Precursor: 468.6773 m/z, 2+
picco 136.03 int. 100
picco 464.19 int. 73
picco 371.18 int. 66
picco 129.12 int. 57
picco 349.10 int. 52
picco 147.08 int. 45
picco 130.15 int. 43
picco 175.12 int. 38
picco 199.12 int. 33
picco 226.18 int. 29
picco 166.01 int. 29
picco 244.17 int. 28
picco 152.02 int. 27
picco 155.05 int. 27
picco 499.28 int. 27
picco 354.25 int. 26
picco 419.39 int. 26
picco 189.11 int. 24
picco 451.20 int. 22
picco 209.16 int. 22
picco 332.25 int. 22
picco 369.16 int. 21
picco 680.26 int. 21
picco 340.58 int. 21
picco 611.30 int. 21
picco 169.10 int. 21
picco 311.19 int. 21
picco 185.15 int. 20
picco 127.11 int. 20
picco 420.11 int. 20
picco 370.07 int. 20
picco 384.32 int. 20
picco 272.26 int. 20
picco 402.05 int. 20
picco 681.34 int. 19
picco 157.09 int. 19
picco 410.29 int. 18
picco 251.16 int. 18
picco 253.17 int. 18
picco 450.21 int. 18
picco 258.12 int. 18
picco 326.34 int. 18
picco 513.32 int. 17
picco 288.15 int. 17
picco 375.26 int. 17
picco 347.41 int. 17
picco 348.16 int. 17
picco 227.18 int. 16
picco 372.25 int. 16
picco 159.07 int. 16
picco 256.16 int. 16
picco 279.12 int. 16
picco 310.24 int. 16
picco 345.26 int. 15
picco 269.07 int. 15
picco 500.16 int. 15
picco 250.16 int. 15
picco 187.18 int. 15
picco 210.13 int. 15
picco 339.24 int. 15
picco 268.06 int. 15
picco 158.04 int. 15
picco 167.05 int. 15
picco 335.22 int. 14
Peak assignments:
mz,ion
464.19,y4
349.10,y3
175.12,y1
680.26,y6-H3PO4
611.30,y5
157.09,y1-H2O
159.07,b2
Suggested sequence: ASS(+79.97)FDSSR [90%]; else AS(+79.97)SFDSSR [5%]
Formula: C34H54N11O18P
Theoretical neutral mass: 935.3386 Da
Precursor error: +1.6 ppm
Protein: Pecanex-like protein 1 (Pcnx1, Q9QYC1)
Residues: 572-579
Order taken from the database: A1-S2

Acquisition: Sample source (organism): Mus musculus. Note that the instrument was Orbitrap Fusion Lumos. Fragment m/z values are accurate only to about 0.5.